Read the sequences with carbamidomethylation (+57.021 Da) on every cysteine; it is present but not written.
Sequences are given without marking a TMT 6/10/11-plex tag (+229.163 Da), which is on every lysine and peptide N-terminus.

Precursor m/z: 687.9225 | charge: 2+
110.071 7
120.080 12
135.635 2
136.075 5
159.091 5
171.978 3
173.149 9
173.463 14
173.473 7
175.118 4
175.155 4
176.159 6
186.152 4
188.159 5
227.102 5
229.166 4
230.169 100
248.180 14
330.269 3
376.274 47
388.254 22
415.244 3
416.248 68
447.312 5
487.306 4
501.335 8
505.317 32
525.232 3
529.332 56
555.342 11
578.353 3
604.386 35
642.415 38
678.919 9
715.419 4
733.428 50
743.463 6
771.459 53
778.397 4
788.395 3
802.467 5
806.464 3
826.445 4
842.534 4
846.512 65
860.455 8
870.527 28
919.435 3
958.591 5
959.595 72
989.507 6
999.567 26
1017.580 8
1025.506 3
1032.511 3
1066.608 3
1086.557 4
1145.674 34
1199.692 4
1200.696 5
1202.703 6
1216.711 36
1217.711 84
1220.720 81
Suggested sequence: WLLEVEK
Probability: 0.99
Monoisotopic mass: 1373.8324 Da; Matched intensity: 62%; Cleavages seen: 6 of 6; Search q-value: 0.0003; Protein's organism: Chaetomium thermophilum; Observed mass: 1373.830 Da
Ions assigned: immonium W at 159.091 | whole tag at 230.169 | y1 at 376.274 | a1 at 388.254 | y5-NH3++ at 415.244 | b1 at 416.248 | y2-H2O at 487.306 | a2 at 501.335 | y2 at 505.317 | b2 at 529.332 | y3 at 604.386 | b3 at 642.415 | p-H2O++ at 678.919 | y4-H2O at 715.419 | y4 at 733.428 | a4 at 743.463 | b4 at 771.459 | a5 at 842.534 | y5 at 846.512 | b5 at 870.527 | y6 at 959.595 | b6 at 999.567

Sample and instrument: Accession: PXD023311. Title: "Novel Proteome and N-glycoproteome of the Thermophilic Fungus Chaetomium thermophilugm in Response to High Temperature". Organism(s): Thermochaetoides thermophila. The sample: strain: CGMCC 3.17990; material: mycelium; medium: CCM medium; time: 3 days growth; temperature: 30, 50 and 55 °C mixed in one TMT set; fraction: 8. Proteins were cut into peptides with trypsin. The instrument was Q Exactive Plus, and the fragmentation method was HCD.